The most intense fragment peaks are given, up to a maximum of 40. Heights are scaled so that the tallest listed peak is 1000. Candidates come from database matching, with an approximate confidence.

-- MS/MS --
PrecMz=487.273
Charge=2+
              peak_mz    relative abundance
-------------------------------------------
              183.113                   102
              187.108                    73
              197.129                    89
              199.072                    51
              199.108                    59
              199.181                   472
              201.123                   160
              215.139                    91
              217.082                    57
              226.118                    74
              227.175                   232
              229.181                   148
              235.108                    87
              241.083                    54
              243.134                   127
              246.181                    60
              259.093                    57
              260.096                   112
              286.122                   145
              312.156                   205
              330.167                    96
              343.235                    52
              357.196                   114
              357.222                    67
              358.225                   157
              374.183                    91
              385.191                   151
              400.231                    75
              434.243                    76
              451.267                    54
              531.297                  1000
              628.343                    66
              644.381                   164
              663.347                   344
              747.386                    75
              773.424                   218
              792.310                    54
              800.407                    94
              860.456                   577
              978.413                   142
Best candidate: LSEIPGMVK
Chance of being right: 0.99
Elemental formula: C43H76N10O13S
Monoisotopic mass: 972.5314 Da
Explained intensity: 54%
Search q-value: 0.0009
Measured neutral mass: 972.531 Da
Order not shown by the fragments: G6-M7, V8-K9
Fragment assignments: b2-H2O = 183.113; SE-H2O internal = 199.072; b2 = 201.123; EI-CO internal = 215.139; SE internal = 217.082; EI internal = 243.134; y2 = 246.181; PGM internal = 286.122; b3-H2O = 312.156; b3 = 330.167; PGMV internal = 385.191; y4 = 434.243; y5 = 531.297; y6 = 644.381; y7 = 773.424; y8 = 860.456

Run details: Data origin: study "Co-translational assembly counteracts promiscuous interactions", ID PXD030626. organism=Saccharomyces cerevisiae. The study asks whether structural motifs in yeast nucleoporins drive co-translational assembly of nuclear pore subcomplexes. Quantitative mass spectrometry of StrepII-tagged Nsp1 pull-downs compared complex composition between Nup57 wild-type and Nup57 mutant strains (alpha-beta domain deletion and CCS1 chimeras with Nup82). Sample details: material: affinity pull-down eluate. Protease: trypsin. Data were collected on Orbitrap Fusion Lumos. The software merged each recognised isotope cluster into one peak at charge 1.